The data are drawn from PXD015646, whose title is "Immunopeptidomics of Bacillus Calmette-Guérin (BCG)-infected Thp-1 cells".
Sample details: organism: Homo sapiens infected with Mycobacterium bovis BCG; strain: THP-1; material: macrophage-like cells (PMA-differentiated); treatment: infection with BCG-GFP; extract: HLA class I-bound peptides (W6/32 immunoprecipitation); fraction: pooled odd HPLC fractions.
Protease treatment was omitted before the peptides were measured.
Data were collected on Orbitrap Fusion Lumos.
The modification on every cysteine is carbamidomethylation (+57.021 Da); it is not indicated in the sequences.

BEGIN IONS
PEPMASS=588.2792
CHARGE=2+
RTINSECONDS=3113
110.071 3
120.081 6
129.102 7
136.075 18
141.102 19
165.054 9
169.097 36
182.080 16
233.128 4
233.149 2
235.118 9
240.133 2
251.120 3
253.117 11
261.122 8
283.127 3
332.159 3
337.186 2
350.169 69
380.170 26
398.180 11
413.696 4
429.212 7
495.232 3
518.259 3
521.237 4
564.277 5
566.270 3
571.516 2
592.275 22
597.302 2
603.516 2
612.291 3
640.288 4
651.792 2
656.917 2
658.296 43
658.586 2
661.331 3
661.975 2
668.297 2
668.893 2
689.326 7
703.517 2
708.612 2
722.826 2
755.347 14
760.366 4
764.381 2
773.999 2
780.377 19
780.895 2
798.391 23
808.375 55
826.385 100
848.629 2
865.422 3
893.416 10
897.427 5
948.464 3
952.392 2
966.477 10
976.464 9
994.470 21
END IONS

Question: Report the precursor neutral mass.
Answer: In daltons, 1174.544, from (m/z − 1.00728) × 2.

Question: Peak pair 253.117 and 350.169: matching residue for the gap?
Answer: The two peaks differ by 97.052; this matches proline (P), residue mass 97.053.

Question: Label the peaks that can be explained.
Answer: immonium H at 110.071; immonium Y at 136.075; int. PA-CO at 141.102; int. PA at 169.097; y1 at 182.080; int. PY-CO at 233.128; b2 at 235.118; int. APA at 240.133; y2 at 253.117; int. PY at 261.122; y3-H2O at 332.159; int. PAPA at 337.186; y3 at 350.169; b3-H2O at 380.170; b3 at 398.180; b7 2+ at 413.696; int. PYPA at 429.212; b4 at 495.232; y5 at 518.259; int. PYPY at 521.237; int. PYPAPA at 597.302; b5-H2O at 640.288; b5 at 658.296; int. PYPYPA at 689.326; b6 at 755.347; a7 at 798.391; b7-H2O at 808.375; b7 at 826.385; a9 at 966.477; b9-H2O at 976.464; b9 at 994.470

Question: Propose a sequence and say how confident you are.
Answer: HPYPYPAPAY
Estimated probability: 0.99
Other contenders: -

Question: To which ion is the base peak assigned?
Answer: Ion b7 is the peak at m/z 826.385: the first 7 residues (HPYPYPA), charge 1+.

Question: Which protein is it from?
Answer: Lysine-specific demethylase 6B (KDM6B, O15054, Homo sapiens), residues 311 to 320.

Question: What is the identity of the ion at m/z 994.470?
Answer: What appears at m/z 994.470 is b9, namely the first 9 residues (HPYPYPAPA), charge 1+.

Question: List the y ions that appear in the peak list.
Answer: y1, y2, y3 and y5.